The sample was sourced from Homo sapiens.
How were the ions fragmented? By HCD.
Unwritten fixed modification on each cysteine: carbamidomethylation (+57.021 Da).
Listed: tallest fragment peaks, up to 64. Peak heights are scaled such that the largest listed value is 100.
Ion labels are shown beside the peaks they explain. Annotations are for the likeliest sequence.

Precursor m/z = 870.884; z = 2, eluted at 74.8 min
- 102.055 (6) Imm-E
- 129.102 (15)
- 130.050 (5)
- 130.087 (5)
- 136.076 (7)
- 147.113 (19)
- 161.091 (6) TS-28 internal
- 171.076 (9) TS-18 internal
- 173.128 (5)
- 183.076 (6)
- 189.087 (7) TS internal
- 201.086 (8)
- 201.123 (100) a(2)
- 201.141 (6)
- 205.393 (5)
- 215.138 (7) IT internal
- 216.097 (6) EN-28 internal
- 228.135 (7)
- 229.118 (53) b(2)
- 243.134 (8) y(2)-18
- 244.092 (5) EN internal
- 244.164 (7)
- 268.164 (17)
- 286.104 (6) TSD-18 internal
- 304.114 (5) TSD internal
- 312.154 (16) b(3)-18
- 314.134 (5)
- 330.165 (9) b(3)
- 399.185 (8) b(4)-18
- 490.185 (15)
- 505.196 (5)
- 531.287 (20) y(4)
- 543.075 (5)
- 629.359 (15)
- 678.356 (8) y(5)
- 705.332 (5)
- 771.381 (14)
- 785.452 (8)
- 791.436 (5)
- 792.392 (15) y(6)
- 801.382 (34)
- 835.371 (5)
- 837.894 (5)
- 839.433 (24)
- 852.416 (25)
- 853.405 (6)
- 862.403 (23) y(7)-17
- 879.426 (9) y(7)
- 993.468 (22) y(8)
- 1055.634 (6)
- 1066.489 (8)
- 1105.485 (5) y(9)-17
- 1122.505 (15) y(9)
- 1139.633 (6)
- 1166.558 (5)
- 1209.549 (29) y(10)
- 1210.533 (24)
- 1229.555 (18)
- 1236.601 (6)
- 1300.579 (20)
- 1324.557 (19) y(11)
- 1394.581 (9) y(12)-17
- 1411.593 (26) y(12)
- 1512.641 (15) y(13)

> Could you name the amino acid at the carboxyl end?
Leucine or isoleucine [L/I].

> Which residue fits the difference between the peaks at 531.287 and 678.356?
The residue matching the gap of 147.069 is phenylalanine (F), residue mass 147.068.

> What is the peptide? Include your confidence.
DITSDSENSNFRNEI
ID confidence: almost certain, 99%

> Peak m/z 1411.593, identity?
The identity of the m/z 1411.593 peak is y(12): the last 12 residues (SDSENSNFRNEI), charge 1+.

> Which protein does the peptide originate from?
Tumor necrosis factor receptor superfamily member 6 (FAS, P25445), residues 317 to 331.

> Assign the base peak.
m/z 201.123 is identified as a(2), representing the first 2 residues (DI), charge 1+, minus CO.